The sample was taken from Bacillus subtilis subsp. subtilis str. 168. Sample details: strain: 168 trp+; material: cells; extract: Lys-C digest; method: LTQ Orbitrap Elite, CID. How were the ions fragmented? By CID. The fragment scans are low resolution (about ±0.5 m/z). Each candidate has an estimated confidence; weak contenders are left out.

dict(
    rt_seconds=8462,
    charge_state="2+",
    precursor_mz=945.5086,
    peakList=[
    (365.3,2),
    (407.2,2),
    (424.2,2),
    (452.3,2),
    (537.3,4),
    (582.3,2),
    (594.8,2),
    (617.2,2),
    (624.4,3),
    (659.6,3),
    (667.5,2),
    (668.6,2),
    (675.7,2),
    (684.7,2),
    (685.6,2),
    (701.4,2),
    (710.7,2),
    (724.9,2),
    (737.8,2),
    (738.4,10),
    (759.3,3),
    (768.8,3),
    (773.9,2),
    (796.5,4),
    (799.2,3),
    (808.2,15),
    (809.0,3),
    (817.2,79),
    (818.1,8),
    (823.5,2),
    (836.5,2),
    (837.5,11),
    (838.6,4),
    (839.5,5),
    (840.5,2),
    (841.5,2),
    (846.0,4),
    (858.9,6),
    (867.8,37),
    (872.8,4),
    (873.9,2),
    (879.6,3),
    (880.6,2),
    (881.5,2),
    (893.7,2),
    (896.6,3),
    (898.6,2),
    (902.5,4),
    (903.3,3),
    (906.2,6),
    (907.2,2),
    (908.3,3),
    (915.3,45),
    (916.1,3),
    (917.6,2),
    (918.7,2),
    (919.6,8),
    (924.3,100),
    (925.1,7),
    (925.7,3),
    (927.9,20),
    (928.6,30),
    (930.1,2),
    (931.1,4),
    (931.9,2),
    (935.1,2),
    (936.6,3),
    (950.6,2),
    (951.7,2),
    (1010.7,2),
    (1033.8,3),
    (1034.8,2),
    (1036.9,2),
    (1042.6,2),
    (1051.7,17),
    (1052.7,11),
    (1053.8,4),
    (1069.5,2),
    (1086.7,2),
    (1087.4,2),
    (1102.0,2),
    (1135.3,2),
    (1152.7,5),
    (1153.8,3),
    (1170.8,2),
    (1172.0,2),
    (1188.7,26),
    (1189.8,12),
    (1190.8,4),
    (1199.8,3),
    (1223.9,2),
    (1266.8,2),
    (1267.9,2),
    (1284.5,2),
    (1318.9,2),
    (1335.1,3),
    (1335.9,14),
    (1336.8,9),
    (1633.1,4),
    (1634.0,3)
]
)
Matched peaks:
- y3, 365.3
- y4, 452.3
- y6, 624.4
- y7, 738.4
- y8, 837.5
- y10, 1051.7
- y11, 1188.7
- y12, 1335.9
- y15, 1633.1
- y15(2+), 817.2
- y16(2+), 867.8
- b7, 839.5
- b10, 1152.7
- b11, 1266.8
- y15-H2O(2+), 808.2
- prec-H2O(2+), 936.6
- y8 13C, 838.6
- b7 13C, 840.5
- y10 13C, 1052.7
- b10 13C, 1153.8
- y11 13C, 1189.8
- y12 13C, 1336.8
- y15 13C, 1634.0
Shortlist:
1. [+43.0058]-LTPSLFHTIVNTASFAK: 0.85
Modifications: carbamylation on the N-terminus
Precursor mass error: -1.1 ppm
Matched intensity: 42%
Cleavages seen: 10 of 16
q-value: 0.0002
Protein match: Surfactin synthase subunit 2 (srfAB, Q04747)
Position in protein: 1734-1750
Taxon: Bacillus subtilis
Residues whose order the peaks leave open: P3-L5, T8-I9, T12-A13, F15-K17